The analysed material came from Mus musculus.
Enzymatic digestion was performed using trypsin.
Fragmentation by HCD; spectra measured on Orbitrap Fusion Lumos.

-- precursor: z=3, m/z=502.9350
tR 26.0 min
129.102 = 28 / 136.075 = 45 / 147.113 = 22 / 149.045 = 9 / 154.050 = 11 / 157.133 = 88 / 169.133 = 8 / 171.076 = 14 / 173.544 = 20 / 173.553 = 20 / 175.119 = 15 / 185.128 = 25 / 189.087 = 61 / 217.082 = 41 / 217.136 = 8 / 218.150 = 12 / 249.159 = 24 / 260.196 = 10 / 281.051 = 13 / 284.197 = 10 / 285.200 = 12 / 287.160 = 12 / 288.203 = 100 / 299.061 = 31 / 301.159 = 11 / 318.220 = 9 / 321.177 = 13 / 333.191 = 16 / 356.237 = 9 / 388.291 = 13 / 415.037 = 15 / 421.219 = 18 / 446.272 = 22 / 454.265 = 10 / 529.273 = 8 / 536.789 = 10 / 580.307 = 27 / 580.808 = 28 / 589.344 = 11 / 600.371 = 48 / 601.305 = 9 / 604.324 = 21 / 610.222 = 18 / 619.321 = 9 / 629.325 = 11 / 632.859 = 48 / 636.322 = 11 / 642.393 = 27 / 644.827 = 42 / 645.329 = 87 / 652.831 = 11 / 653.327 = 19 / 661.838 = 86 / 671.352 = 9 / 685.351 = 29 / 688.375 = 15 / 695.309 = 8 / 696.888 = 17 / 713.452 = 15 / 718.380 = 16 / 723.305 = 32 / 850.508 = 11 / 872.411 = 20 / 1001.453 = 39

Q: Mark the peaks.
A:
| m/z | ion |
|---|---|
| 147.113 | y_1 +K |
| 260.196 | y_2 +L |
| 388.291 | y_3 +K |
| 600.371 | y_5 +PD |
| 713.452 | y_6 +L |
| 850.508 | y_7 +H |
| 604.324 | y_10^2+ +NDQ |
| 661.838 | y_11^2+ +D |
| 718.380 | y_12^2+ +L |
| 185.128 | b_2 +AL |
| 129.102 | y_1-H2O |
| 652.831 | y_11-H2O^2+ |
| 653.327 | y_11-NH3^2+ |
| 157.133 | a_2 |
| 454.265 | int LPDK |

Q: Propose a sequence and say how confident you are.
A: ALDNDQHLPDKLK, secure, 99%

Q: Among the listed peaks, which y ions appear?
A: y1, y2, y3, y5, y6, y7, y10, y11 and y12.

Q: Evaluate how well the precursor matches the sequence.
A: From the calculated m/z, 502.9352, an error of -0.4 ppm follows.

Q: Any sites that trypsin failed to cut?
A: 1 missed, following K11.